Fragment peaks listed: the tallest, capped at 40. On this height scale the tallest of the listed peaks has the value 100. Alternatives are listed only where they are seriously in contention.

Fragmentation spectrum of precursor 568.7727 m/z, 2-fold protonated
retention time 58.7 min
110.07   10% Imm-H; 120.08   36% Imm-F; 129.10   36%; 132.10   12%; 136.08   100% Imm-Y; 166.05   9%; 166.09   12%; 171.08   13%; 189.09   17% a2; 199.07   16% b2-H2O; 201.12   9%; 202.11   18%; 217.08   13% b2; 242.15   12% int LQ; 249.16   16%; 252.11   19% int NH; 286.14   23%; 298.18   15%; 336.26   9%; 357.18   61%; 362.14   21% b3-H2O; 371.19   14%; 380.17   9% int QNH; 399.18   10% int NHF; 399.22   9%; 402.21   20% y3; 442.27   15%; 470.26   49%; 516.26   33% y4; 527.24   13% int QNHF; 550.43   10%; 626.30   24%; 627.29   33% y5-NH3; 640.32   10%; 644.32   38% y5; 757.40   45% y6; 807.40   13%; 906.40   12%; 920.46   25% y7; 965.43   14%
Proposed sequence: ESYLQNHFV - 0.99
Mods: none | Formula: C52H73N13O16 | Theoretical neutral mass: 1135.5298 Da | Matched intensity: 54% | Measured neutral mass: 1135.531 Da

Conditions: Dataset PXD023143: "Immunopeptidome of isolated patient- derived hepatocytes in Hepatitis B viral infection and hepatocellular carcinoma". Origin (species): Homo sapiens. Take into account that no protease digestion was applied to these peptides. For these measurements the instrument was Orbitrap Fusion Lumos and fragmentation was done by HCD.